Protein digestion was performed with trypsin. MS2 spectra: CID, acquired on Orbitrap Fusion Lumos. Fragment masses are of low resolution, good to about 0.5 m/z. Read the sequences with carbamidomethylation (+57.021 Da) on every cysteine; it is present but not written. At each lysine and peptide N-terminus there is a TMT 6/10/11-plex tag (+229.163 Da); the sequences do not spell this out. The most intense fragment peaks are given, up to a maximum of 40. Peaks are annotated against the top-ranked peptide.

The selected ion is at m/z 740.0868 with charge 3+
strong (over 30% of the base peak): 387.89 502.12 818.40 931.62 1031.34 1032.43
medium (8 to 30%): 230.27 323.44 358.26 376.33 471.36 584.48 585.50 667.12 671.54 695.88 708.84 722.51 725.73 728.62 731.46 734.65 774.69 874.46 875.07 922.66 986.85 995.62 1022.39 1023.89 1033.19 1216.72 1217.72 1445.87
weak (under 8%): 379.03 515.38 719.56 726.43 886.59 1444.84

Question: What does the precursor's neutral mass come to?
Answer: The calculation (m/z − 1.00728) × 3 returns 2217.239 Da.

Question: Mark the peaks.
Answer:
323.44 y3^2
358.26 b1
376.33 y1
379.03 y4-H2O^2
387.89 y4^2
471.36 b2
502.12 y6^2
515.38 y2-NH3
584.48 b3
585.50 b3 13C
667.12 y9^2
671.54 b4
774.69 y11^2 or y4
818.40 y12^2
874.46 y13^2
886.59 b6
1216.72 b9
1444.84 b11

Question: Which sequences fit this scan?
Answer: QLLSSQNTDLDELRK (99%)